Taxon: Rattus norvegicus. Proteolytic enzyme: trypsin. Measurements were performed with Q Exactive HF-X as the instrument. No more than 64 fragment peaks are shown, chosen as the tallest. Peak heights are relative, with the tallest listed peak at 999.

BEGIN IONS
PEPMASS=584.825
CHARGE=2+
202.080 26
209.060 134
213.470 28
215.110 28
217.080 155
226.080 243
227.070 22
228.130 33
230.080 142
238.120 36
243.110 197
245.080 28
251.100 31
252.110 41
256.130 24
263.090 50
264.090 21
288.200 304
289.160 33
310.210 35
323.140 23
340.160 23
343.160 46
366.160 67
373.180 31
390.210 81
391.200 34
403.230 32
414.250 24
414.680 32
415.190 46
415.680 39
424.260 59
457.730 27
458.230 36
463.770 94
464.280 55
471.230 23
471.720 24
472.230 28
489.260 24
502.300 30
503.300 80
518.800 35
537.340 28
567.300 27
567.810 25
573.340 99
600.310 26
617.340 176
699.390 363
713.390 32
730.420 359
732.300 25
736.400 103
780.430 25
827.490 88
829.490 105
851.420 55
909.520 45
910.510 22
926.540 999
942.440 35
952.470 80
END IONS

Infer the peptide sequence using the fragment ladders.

The neutral mass calculated from the precursor m/z 584.825 and charge 2+ is 1167.635 Da.

y series, read from the C-terminus, beginning at water plus a proton (19.018):
y2 289.160: +270.142 = possibly N + R
y3 390.210: +101.050 = T
y4 503.300: +113.090 = L/I
y5 617.340: +114.040 = N
y6 730.420: +113.080 = L/I
y7 829.490: +99.070 = V
y8 926.540: +97.050 = P
Between the last y ion and the whole peptide (MH+): 242.10 = possibly N + Q

b fragments, read from the N-terminus, starting with one proton (1.007):
b2 243.110: +242.103 = possibly N + Q
b3 340.160: +97.050 = P

So far the sequence reads [242.103]PVLNLT[270.142], with masses in place of the unread parts. L is written for L/I.

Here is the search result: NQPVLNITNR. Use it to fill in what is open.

The gap of 242.103 is NQ, calculated 242.102.
The gap of 270.142 is NR, calculated 270.144.
The peptide's calculated mass is 1167.636 Da.

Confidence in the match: very high
Fragment annotation:
ion	m/z
a2	215.110
b2-NH3	226.080
b2	243.110
y2	289.160
internal-PVL	310.210
b3-NH3	323.140
b3	340.160
y3-NH3	373.180
y3	390.210
y8^2	463.770
y4	503.300
y9-H2O^2	518.800
internal-PVLNI	537.340
y5-NH3	600.310
y5	617.340
y6-NH3	713.390
y6	730.420
y7	829.490
y8-NH3	909.520
y8	926.540